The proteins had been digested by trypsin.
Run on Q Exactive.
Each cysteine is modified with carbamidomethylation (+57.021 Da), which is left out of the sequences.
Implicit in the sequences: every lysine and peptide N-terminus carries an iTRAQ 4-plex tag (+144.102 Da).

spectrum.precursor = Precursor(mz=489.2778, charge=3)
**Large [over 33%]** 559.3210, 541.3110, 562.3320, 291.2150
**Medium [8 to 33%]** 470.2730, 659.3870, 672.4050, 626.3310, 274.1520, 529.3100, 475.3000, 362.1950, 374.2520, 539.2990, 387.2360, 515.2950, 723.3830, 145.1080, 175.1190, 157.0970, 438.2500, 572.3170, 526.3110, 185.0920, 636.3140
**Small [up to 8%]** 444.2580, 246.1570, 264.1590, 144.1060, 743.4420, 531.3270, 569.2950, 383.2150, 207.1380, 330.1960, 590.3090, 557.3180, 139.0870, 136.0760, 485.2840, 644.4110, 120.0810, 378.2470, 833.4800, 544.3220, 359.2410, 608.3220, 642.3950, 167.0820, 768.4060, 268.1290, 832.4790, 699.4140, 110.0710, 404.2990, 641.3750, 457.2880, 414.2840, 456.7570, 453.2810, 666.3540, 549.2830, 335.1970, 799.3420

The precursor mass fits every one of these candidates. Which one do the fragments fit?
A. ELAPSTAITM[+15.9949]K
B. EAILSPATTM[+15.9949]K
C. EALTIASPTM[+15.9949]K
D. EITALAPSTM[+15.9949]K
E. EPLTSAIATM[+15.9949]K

D
Matching the b and y ions to the spectrum gives 5 for A, 4 for B, 9 for C, 11 for D and 4 for E.

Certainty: near certain, 99%
Ions assigned:
* 145.1080 = intact tag
* 157.0970 = PS-CO internal
* 167.0820 = PS-H2O internal
* 185.0920 = PS internal
* 246.1570 = a1+
* 274.1520 = b1+
* 291.2150 = y1+
* 330.1960 = y5-CH4SO++
* 359.2410 = a2+
* 362.1950 = y5++
* 374.2520 = y2-CH4SO+
* 387.2360 = b2+
* 438.2500 = y2+
* 470.2730 = b3-H2O+
* 475.3000 = y3-CH4SO+
* 531.3270 = a4+
* 539.2990 = y3+
* 541.3110 = b4-H2O+
* 559.3210 = b4+
* 562.3320 = y4-CH4SO+
* 608.3220 = y4-H2O+
* 626.3310 = y4+
* 644.4110 = a5+
* 659.3870 = y5-CH4SO+
* 672.4050 = b5+
* 723.3830 = y5+
* 743.4420 = b6+